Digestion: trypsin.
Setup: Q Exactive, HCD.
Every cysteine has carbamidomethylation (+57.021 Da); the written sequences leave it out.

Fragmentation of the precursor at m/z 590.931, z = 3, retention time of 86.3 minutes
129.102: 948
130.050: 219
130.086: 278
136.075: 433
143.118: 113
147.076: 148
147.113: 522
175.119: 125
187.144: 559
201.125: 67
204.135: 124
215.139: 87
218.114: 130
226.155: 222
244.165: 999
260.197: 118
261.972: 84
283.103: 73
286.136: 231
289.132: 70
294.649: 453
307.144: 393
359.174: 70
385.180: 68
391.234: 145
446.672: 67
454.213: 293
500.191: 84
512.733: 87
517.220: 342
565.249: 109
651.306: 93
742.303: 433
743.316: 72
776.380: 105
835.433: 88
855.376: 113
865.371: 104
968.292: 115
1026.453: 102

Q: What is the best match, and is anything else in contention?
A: CKNNVEGNLCQFCK (confident)

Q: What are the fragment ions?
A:
129.102  y1-H2O
130.086  y1-NH3
147.113  y1
289.132  b2
307.144  y2
454.213  y3
500.191  b4-NH3
517.220  b4
565.249  y4-NH3
742.303  y5
1026.453  y8

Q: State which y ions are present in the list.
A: y1, y2, y3, y5 and y8.

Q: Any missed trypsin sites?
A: 1, namely after K2.